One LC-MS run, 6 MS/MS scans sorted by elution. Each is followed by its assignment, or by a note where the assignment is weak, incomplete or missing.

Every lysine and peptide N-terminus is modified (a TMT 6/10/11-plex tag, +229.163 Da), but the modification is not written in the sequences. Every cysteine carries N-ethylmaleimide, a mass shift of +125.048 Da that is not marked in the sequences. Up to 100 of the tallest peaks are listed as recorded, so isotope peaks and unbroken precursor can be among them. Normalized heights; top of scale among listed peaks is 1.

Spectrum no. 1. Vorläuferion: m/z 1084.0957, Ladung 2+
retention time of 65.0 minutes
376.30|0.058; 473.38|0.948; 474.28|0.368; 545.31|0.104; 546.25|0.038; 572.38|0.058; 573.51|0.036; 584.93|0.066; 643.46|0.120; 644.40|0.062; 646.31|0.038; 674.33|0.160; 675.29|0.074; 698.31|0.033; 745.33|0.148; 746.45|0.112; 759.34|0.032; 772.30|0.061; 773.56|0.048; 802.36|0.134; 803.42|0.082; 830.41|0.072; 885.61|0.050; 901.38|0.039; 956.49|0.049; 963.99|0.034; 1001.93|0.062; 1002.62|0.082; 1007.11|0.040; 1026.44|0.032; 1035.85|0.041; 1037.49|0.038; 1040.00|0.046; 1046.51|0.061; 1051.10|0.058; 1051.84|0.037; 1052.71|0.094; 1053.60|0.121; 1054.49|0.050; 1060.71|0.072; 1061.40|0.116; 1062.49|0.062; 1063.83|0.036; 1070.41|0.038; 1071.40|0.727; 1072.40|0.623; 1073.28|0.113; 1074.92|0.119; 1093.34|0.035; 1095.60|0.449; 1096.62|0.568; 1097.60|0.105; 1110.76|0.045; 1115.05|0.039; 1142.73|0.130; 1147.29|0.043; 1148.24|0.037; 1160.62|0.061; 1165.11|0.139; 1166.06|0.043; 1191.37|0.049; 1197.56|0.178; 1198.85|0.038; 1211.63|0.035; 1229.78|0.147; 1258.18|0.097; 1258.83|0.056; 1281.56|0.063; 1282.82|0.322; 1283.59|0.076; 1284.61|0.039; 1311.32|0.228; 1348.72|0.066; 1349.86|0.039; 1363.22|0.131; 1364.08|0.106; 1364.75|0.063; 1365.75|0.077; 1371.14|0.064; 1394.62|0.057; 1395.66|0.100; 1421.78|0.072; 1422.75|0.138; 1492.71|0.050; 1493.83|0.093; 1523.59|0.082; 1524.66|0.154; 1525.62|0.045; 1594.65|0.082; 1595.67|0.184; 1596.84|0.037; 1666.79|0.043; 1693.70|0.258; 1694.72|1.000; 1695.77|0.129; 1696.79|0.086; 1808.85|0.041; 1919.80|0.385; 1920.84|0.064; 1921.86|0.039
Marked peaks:
* 376.30 = y1
* 473.38 = y2
* 474.28 = y2 isotope
* 545.31 = b3
* 546.25 = b3 isotope
* 572.38 = y3
* 643.46 = y4
* 644.40 = y4 isotope
* 646.31 = a4
* 674.33 = b4
* 675.29 = b4 isotope
* 745.33 = b5
* 772.30 = y5
* 802.36 = b6
* 803.42 = b6 isotope
* 885.61 = y6
* 956.49 = b8
* 1053.60 = b9-H2O
* 1054.49 = b9-H2O isotope
* 1071.40 = b9
* 1072.40 = b9 isotope
* 1095.60 = y8
* 1281.56 = b11
* 1364.75 = y11
* 1394.62 = b12
* 1421.78 = y12
* 1492.71 = y13
* 1523.59 = b13
* 1594.65 = b14
* 1693.70 = b15
Candidate: EGEEAGPGDPLLEAVPK isolated at M+1, probability 90%
Formula: C90[13C]8H158N20[15N]2O32; Cleavages seen: 12 of 16

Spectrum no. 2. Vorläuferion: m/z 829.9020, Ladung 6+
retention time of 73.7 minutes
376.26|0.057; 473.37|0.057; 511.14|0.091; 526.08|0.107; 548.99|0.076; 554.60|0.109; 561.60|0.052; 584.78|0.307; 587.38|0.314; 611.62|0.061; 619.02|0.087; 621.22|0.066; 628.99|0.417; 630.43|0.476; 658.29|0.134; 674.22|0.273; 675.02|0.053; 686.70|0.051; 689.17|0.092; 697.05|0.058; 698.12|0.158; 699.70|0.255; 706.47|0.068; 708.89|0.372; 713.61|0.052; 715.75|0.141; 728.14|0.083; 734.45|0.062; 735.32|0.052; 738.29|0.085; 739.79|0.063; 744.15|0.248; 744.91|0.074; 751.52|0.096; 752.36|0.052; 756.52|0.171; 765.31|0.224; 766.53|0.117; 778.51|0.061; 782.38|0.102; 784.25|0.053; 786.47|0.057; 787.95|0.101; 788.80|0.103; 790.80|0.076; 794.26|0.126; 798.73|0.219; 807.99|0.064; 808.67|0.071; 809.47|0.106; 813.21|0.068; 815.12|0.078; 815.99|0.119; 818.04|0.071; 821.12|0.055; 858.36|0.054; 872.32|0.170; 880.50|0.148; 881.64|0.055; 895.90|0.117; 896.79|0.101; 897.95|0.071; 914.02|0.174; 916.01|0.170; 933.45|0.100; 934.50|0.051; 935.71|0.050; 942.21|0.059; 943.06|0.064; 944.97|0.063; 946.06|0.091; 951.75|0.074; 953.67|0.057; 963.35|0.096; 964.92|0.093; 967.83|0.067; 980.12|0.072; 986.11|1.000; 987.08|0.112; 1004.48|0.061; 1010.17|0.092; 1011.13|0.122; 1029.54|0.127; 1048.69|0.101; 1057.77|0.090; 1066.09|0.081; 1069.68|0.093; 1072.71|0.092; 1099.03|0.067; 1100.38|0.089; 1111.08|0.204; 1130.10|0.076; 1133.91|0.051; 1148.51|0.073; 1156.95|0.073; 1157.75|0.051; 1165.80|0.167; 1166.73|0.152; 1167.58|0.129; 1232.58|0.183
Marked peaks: none
Candidate: unassigned

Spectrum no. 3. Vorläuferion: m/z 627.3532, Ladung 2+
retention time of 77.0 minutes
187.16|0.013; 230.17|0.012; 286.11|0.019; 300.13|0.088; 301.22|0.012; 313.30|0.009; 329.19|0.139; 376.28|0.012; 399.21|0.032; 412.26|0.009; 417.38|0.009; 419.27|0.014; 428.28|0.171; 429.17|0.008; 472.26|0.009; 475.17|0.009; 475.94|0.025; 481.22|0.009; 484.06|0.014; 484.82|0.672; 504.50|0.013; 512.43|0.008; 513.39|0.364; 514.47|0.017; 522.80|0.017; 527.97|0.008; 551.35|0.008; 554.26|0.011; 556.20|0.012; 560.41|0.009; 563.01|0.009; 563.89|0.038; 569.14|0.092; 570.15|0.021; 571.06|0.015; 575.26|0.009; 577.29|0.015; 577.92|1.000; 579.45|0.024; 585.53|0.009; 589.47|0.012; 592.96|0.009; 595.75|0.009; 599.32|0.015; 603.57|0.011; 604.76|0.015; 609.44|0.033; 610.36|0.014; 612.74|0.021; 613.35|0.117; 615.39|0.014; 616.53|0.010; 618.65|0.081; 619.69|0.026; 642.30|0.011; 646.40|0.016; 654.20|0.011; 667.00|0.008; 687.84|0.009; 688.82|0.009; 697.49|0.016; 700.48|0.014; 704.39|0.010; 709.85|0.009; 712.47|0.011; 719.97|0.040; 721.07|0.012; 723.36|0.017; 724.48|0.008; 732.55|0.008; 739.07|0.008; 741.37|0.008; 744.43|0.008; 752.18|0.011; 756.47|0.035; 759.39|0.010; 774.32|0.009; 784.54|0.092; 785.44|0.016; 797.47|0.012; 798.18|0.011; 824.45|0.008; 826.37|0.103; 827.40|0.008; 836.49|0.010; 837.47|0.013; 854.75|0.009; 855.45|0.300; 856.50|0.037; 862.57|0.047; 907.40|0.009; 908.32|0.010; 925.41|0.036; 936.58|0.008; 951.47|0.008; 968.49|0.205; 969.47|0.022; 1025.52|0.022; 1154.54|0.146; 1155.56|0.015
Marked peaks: none
Candidate: no peptide assigned

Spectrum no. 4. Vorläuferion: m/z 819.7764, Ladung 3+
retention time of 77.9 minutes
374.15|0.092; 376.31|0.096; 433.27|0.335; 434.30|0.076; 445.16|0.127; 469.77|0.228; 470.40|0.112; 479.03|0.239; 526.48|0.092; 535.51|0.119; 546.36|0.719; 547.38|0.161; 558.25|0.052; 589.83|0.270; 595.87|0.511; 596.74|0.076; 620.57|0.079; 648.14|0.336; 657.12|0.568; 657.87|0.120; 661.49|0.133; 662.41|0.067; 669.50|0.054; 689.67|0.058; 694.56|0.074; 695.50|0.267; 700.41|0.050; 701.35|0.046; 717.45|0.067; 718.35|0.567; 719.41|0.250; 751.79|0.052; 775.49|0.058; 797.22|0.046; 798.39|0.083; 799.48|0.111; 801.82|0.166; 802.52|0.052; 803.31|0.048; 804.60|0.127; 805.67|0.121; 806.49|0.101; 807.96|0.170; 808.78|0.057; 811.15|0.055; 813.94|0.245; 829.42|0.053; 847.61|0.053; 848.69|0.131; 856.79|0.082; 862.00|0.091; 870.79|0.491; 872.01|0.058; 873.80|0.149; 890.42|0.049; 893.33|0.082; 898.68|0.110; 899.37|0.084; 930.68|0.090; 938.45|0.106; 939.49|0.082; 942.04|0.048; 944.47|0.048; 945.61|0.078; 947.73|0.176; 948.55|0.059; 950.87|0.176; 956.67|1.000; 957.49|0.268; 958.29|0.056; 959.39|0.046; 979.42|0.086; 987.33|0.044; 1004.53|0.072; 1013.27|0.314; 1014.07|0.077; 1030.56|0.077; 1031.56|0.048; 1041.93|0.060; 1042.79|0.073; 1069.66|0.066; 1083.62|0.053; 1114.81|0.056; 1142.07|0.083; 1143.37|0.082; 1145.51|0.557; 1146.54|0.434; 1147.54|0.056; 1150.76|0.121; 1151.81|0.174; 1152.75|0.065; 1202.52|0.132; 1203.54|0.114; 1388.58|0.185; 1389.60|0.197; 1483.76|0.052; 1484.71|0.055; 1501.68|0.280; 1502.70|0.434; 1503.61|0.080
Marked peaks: none
Candidate: no peptide assigned

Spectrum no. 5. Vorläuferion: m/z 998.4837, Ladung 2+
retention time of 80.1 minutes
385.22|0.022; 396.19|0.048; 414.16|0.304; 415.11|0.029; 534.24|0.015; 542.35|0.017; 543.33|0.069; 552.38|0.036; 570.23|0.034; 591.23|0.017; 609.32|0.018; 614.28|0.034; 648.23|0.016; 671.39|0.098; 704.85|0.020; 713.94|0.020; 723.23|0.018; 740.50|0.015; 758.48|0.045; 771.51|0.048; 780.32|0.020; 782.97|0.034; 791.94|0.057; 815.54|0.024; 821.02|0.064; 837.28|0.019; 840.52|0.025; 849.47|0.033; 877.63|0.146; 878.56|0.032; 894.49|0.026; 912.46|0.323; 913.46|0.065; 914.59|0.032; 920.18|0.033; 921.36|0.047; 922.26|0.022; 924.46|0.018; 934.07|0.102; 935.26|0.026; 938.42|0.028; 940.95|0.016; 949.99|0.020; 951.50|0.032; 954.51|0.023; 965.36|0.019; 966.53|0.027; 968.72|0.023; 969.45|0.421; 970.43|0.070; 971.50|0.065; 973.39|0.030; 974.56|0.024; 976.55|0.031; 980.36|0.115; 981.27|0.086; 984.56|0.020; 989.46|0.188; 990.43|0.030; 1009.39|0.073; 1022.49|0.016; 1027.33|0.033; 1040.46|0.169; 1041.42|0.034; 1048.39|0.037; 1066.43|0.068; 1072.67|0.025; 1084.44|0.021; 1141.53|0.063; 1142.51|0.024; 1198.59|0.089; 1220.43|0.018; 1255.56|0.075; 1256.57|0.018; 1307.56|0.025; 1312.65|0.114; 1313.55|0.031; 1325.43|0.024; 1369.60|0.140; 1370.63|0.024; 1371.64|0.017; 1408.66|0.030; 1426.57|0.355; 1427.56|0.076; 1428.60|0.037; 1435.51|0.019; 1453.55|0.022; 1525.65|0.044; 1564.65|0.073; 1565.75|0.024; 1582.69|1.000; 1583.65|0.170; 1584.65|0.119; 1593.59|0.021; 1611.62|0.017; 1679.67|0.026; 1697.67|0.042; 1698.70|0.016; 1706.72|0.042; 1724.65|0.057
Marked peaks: none
Candidate: not identified

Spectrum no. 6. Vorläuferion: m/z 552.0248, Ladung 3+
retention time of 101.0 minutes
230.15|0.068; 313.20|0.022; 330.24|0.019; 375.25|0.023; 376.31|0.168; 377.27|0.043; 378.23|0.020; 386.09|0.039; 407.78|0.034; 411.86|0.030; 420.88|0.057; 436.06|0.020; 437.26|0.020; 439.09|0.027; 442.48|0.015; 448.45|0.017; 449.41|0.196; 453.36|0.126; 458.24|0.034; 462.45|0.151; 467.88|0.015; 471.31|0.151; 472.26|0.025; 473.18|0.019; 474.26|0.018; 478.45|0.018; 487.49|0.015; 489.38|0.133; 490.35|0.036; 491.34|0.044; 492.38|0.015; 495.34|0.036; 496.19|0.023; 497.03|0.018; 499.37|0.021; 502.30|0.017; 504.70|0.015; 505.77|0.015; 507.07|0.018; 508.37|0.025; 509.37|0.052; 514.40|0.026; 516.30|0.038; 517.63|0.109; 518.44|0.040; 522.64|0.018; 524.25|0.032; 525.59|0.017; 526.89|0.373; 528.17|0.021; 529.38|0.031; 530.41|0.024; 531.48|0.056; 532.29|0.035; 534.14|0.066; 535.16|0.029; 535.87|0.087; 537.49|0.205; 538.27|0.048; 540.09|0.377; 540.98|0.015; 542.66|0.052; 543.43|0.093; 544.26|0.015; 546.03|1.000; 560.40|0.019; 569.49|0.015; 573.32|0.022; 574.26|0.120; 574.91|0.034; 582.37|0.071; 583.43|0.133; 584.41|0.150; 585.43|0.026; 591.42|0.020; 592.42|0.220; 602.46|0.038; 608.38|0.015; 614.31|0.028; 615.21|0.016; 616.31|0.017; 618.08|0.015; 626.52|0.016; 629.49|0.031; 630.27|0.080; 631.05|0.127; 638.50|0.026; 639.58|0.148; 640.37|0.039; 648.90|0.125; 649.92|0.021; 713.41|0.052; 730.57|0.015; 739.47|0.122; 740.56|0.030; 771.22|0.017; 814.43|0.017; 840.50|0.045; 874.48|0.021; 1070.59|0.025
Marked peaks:
* 376.31 = y1
* 377.27 = y1 isotope
* 453.36 = b2-H2O or b6-H2O++
* 462.45 = b6++
* 471.31 = b2
* 472.26 = b2 isotope
* 489.38 = y2
* 490.35 = y2 isotope
* 526.89 = b7++
* 540.09 = a3
* 546.03 = precursor-H2O+++
* 583.43 = b8++ or y8-H2O++
* 584.41 = y3-H2O
* 592.42 = y8++
* 602.46 = y3
* 631.05 = b9-H2O++
Candidate: IQPEILELIK, probability 30%

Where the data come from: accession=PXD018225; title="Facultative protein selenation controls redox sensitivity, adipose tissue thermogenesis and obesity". The sample was prepared from Mus musculus. Protease: trypsin. Acquisition: CID on LTQ Orbitrap Velos. Fragments were measured at unit resolution, so match them within 0.5 m/z.